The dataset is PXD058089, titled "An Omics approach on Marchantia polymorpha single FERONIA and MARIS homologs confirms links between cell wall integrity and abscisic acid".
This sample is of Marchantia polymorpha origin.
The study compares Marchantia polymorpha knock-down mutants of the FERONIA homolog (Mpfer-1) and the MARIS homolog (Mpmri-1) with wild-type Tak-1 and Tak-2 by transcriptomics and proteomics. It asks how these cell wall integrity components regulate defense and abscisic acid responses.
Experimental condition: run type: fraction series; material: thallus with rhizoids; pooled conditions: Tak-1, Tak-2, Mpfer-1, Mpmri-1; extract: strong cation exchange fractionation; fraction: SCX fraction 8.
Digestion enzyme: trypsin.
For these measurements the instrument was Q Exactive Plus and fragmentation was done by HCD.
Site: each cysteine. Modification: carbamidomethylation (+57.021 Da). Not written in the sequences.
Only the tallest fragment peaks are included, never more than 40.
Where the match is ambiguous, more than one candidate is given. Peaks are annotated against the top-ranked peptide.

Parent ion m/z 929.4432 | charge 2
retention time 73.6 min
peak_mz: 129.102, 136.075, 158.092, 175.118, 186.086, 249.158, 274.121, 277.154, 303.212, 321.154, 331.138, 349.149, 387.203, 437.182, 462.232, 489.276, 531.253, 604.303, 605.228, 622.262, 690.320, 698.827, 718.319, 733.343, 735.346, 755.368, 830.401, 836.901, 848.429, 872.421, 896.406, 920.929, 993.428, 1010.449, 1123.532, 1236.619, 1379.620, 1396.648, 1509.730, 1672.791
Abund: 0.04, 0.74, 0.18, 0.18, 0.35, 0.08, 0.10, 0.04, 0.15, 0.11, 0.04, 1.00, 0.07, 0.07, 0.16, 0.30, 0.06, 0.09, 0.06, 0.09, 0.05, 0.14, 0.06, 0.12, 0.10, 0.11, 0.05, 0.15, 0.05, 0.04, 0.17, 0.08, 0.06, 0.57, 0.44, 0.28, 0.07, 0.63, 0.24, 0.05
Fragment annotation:
* 175.118 = y1 +R
* 303.212 = y2 +K
* 489.276 = y4 +GE
* 604.303 = y5 +D
* 733.343 = y6 +E
* 896.406 = y7 +Y
* 1010.449 = y8 +N
* 1123.532 = y9 +I
* 1236.619 = y10 +L
* 1396.648 = y11 +C
* 698.827 = y11^2
* 1509.730 = y12 +I
* 755.368 = y12^2
* 1672.791 = y13 +Y
* 836.901 = y13^2
* 872.421 = y14^2 +A
* 186.086 = b2 +NA
* 349.149 = b3 +Y
* 462.232 = b4 +I
* 622.262 = b5 +C
* 735.346 = b6 +L
* 848.429 = b7 +I
* 993.428 = y8-NH3
* 1379.620 = y11-NH3
* 690.320 = y11-NH3^2
* 331.138 = b3-H2O
* 718.319 = b6-NH3
* 158.092 = a2
* 321.154 = a3
* 920.929 = precursor-NH3^2
* 249.158 = int YI-CO
* 274.121 = int IC
* 277.154 = int YI
* 387.203 = int ICL
* 437.182 = int YIC
* 136.075 = imm. Y
Top hit: NAYICLINYEDGEKR, probability 0.99
Mods: only the fixed ones; Theoretical neutral mass: 1856.8727 Da; Species: Marchantia polymorpha; Order taken from the database: G12-E13